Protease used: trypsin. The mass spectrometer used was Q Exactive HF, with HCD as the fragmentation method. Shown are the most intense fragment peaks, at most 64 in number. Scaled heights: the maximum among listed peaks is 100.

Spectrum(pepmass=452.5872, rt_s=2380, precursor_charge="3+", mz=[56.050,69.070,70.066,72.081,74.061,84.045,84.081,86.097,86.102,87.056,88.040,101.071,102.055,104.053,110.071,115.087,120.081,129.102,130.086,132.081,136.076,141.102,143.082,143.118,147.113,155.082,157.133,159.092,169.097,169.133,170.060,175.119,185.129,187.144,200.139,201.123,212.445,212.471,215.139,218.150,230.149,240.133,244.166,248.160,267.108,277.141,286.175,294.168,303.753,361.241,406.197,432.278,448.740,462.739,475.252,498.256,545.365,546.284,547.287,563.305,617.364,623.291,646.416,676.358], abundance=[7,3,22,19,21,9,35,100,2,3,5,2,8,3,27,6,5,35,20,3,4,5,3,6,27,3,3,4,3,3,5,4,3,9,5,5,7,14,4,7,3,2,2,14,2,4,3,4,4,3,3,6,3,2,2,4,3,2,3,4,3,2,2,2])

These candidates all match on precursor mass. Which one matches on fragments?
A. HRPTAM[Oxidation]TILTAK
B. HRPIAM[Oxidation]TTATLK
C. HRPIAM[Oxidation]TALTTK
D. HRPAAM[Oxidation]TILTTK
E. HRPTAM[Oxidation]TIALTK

Selected: E, HRPTAM[Oxidation]TIALTK.

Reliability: 99%
What each peak is:
- L/I immonium, 86.097
- K-NH3 immonium, 84.081
- y1-H2O, 129.102
- H immonium, 110.071
- y1, 147.113
- P immonium, 70.066
- y1++, 74.061
- y1-NH3, 130.086
- y2, 248.160
- internal TI-CO, 187.144
- y4, 432.278
- b2, 294.168
- b2-NH3, 277.141
- internal TI, 215.139
- b5, 563.305
- b9++, 498.256
- internal IA-CO, 157.133
- y2-H2O, 230.149
- y5, 545.365
- internal TIA, 286.175
- M immonium, 104.053
- internal IA, 185.129
- b7++, 406.197
- y3, 361.241
- b8++, 462.739
- y6, 646.416
- b5-NH3, 546.284